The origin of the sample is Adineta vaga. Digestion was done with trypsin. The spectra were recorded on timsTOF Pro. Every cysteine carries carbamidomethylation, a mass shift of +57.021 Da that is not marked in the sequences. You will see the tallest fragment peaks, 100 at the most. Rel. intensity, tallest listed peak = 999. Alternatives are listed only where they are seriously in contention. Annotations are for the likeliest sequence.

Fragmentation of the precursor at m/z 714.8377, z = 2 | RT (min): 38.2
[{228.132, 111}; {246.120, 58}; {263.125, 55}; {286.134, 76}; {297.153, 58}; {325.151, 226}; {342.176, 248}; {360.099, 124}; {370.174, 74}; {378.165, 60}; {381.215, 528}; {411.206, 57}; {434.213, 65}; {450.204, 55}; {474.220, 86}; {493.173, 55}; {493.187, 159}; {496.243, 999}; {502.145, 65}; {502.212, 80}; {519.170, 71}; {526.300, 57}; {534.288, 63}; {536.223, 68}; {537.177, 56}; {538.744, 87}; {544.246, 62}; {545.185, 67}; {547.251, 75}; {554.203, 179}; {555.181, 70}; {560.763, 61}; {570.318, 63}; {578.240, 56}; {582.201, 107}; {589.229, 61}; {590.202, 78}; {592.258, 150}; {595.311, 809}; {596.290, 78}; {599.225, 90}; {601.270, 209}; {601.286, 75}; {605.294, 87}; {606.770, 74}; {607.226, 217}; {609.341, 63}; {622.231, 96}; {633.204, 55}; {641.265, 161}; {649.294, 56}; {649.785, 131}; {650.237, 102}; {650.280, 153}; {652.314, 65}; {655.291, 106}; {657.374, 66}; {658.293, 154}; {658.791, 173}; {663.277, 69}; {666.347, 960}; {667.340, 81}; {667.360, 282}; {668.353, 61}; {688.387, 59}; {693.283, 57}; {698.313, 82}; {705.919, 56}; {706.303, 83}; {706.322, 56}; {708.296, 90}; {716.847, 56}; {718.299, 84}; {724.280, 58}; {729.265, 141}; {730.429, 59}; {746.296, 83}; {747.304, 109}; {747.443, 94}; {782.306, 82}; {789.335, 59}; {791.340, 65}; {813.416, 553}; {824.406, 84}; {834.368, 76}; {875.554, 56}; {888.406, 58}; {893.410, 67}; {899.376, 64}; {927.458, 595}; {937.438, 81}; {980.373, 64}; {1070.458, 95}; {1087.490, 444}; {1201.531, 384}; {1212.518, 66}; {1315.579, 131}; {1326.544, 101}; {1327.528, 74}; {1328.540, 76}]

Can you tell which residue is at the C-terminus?
It is lysine (K).

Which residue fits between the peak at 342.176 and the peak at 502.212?
gap=160.036; residue=cysteine (C) with carbamidomethylation; residue mass=160.031

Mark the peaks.
381.215 → y3
496.243 → y4
595.311 → y5
666.347 → y6
813.416 → y7
927.458 → y8
1087.490 → y9
544.246 → y9^2
1201.531 → y10
601.270 → y10^2
1315.579 → y11
658.293 → y11^2
228.132 → b2
342.176 → b3
502.212 → b4
834.368 → b7
1070.458 → y9-NH3
592.258 → y10-H2O^2
649.294 → y11-H2O^2
649.785 → y11-NH3^2
325.151 → b3-NH3
599.225 → b5-NH3
746.296 → b6-NH3
706.322 → precursor-NH3^2
378.165 → internal-VDY
493.187 → internal-CNFA
650.280 → y11-NH3^2 M+1
658.791 → y11^2 M+1

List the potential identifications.
LNNCNFAVDYAK [99%]

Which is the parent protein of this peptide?
Uncharacterized protein (VCS650_LOCUS36994, A0A815LQZ4, Adineta steineri), residues 549 to 560 (not unique: other genes encoding it, 10).

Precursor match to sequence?
The theoretical value, m/z 714.8325, yields a relative error of +7.3 ppm.

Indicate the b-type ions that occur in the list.
b2, b3, b4 and b7.